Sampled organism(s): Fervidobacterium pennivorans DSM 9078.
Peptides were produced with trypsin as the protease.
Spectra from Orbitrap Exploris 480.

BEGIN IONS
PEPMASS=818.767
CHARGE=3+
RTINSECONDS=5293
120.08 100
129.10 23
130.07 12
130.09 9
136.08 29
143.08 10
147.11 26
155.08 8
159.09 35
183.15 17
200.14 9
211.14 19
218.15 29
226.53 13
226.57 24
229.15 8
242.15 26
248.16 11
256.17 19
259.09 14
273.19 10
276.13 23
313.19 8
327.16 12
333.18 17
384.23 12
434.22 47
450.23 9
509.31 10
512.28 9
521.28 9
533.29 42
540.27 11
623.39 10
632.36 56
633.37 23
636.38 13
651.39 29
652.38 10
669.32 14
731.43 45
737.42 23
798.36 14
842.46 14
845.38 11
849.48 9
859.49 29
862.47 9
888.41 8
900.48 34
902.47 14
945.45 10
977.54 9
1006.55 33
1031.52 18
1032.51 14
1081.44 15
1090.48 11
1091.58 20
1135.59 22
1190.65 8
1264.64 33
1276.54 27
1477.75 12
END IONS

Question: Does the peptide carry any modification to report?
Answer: The answer is no.

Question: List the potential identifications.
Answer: AALQGPLPTQGGVEEFQVVVTDAK 99%

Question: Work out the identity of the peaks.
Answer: 147.11 = y1+, 218.15 = y2+, 333.18 = y3+, 434.22 = y4+, 533.29 = y5+, 632.36 = y6+, 731.43 = y7+, 859.49 = y8+, 1006.55 = y9+, 1135.59 = y10+, 1264.64 = y11+, 1477.75 = y14+, 143.08 = b2+, 256.17 = b3+, 651.39 = b7+, 849.48 = b9+, 977.54 = b10+, 1091.58 = b12+, 1190.65 = b13+, 129.10 = y1-H2O+, 130.09 = y1-NH3+, 200.14 = y2-H2O+, 842.46 = y8-NH3+, 521.28 = b6-NH3+, 633.37 = b7-H2O+, 623.39 = a7+, 155.08 = GP internal, 183.15 = PL-CO internal, 211.14 = PL internal, 242.15 = LQ internal, 276.13 = FQ internal, 313.19 = ALQ internal, 327.16 = PTQ internal, 540.27 = PTQGGV internal, 120.08 = F immonium

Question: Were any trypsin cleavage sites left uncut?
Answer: It has none.